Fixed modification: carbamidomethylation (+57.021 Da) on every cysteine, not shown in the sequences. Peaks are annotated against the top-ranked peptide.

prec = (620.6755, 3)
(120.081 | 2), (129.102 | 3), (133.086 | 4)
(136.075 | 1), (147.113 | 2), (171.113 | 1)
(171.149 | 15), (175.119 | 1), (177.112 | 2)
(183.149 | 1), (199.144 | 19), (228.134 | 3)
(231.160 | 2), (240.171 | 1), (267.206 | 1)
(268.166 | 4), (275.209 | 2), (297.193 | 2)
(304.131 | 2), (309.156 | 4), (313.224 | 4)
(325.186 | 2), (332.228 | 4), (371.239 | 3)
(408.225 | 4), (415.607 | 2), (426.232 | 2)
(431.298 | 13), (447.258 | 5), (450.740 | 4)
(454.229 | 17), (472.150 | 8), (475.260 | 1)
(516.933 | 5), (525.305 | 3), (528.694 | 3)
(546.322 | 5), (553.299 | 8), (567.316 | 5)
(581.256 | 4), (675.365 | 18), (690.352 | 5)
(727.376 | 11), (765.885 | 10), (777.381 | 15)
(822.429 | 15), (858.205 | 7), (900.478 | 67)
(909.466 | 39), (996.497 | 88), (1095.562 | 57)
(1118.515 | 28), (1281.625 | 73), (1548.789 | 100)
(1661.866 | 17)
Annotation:
y1 147.113
y2 275.209
y3 332.228
y4 431.298
y5 546.322
y6 675.365
y7 822.429
y8 909.466
y9 996.497
y10 1095.562
y12 1281.625
y15 1548.789
y15 3+ 516.933
y16 1661.866
b2 199.144
y1-H2O 129.102
y15-H2O 2+ 765.885
a2 171.149
int GL 171.113
int GLG 228.134
int LPG 268.166
int PGLG 325.186
int PGLGE 454.229
int PGLGEV 553.299
imm(F) 120.081
Best hit: VVLPGLGEVSSFEDVGKK (0.99)
Formula: C84H138N20O27
Calculated mass: 1859.0040 Da
Precursor mass error: +0.3 ppm
Matched intensity: 72%
Observed mass: 1859.005 Da
Specificity: one end was not made by the enzyme
Residues whose order the peaks leave open: P4-L6, G7-E8

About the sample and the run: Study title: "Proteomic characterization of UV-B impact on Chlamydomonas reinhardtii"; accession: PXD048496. The specimen is from Chlamydomonas reinhardtii. Conditions of this sample: material: cells, membrane-enriched pellet; treatment: UV-B; time: 16 h; medium: High Salt Medium. Protease: trypsin. Mass spectrometer used: Q Exactive HF.